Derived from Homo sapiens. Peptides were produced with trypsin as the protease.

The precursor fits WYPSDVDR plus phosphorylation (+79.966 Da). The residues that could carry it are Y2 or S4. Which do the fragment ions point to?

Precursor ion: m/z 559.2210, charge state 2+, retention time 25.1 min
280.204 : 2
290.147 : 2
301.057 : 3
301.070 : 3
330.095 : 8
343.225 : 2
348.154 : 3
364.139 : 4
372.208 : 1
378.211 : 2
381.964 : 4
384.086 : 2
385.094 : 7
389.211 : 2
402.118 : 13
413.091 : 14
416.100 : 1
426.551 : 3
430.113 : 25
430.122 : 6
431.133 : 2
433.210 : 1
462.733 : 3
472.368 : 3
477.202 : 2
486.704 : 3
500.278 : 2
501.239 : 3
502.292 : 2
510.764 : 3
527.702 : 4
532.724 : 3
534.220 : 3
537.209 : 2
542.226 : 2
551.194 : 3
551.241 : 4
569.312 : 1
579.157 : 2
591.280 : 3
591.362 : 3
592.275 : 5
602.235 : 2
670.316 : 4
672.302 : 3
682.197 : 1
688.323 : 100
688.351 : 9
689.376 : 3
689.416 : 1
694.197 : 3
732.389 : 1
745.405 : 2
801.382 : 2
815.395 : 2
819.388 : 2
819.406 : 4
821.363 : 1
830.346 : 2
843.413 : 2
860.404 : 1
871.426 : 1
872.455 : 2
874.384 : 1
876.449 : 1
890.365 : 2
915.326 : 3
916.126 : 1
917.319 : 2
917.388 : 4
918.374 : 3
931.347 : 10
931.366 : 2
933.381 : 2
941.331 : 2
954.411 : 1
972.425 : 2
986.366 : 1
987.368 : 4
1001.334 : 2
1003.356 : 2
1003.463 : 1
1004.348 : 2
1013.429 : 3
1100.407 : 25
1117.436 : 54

The modification lies on Y2, hence WY(ph)PSDVDR. Agreement with b2 at 430.113, y5 at 591.280 and y6 at 688.323 is found for Y2 but not for S4.

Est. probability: 0.99
Peak labels: 290.147 y2; 389.211 y3; 402.118 a2; 430.113 b2; 591.280 y5; 670.316 y6-H2O; 688.323 y6; 931.347 y7